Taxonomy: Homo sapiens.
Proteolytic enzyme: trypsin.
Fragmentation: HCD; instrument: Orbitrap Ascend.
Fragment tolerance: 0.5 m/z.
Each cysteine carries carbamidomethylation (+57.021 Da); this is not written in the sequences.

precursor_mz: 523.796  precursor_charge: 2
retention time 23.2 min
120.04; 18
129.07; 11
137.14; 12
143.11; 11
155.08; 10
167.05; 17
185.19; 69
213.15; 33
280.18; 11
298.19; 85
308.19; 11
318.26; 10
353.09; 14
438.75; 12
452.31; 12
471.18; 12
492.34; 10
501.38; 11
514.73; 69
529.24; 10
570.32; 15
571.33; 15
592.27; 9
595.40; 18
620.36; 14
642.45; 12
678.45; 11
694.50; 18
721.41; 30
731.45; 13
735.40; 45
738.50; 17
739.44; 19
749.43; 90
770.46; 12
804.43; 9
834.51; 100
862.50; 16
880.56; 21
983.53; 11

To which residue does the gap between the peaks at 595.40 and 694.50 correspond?
Difference 99.10, in line with valine (V) (residue mass 99.07).

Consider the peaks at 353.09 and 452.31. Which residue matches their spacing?
With a residue mass of 99.07, valine (V) matches the gap of 99.22.

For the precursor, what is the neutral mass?
From (m/z − 1.00728) × 2 we get 1045.577 Da.

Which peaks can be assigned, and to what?
185.19: y1
280.18: y2-H2O
298.19: y2
353.09: b3
452.31: b4
514.73: precursor-H2O^2+
595.40: y5
620.36: b6
694.50: y6
721.41: a7
731.45: b7-H2O
749.43: b7
834.51: a8
862.50: b8
880.56: y8

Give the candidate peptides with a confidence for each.
R[+10.0083]GEVPAELR[+10.0083], probability 99%

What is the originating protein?
NSFL1 cofactor p47 (NSFL1C, Q9UNZ2), residues 215 to 223.

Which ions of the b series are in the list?
b3, b4, b6, b7 and b8.